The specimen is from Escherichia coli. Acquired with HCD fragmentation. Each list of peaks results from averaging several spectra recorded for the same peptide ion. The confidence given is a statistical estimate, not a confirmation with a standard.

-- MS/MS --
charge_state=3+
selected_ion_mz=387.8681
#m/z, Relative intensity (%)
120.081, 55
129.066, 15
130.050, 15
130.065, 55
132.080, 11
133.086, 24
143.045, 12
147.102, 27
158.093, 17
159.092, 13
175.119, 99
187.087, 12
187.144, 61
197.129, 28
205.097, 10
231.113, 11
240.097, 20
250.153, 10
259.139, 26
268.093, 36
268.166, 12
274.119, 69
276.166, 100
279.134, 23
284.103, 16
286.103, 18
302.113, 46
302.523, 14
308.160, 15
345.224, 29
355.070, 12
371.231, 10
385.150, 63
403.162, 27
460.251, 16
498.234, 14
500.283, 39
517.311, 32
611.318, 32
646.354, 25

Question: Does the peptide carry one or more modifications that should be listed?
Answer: Modifications to report: none.

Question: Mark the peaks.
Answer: 175.119: y1, 276.166: y2, 517.311: y4, 646.354: y5, 302.113: b2, 403.162: b3, 158.093: y1-NH3, 259.139: y2-NH3, 500.283: y4-NH3, 250.153: y4-H2O++, 284.103: b2-H2O, 385.150: b3-H2O, 498.234: b4-H2O, 274.119: a2, 159.092: imm W

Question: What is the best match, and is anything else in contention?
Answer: DWTIEQITR, probability 0.99

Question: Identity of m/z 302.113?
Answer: The ion at m/z 302.113 is b2, corresponding to the first 2 residues (DW), charge 1+.

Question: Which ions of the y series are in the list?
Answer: y1, y2, y4 and y5.